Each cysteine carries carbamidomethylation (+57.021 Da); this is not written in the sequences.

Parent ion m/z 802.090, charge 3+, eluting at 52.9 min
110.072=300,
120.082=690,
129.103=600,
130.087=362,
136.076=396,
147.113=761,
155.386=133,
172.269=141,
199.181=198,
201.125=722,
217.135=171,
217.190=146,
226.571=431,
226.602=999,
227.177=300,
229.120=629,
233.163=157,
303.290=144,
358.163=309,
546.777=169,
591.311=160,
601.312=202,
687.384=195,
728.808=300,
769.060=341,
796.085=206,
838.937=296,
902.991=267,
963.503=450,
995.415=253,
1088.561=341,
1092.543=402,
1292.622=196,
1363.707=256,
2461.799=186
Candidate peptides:
#1 VEEELKEALASLESQ[+0.9840]KEETIK [85%]
PTMs: deamidation on Q15 | Intensity explained: 55% | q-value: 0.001 | Measured neutral mass: 2403.248 Da | Residues whose order the peaks leave open: E4-L5, E7-L9, A10-L12, S14-I20
Labelled peaks: y1-18 = 129.103; y1-17 = 130.087; y1 = 147.113; a2 = 201.125; b2 = 229.120; b3 = 358.163; y9^2 = 546.777; b11-18^2 = 591.311; y5-18 = 601.312; y20^3 = 769.060; prec-18^3 = 796.085; y15^2 = 838.937; y16^2 = 902.991; y8 = 963.503; y19^2 = 1088.561; y9 = 1092.543; y12 = 1363.707

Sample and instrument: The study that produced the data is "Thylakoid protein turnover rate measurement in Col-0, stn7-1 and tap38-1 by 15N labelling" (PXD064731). The biological material was derived from Arabidopsis thaliana. The sample: strain: Col-0; genotype: wild type; treatment: 15N metabolic labelling. Protein digestion was performed with trypsin. How were the spectra acquired? On Orbitrap Exploris 240, using HCD.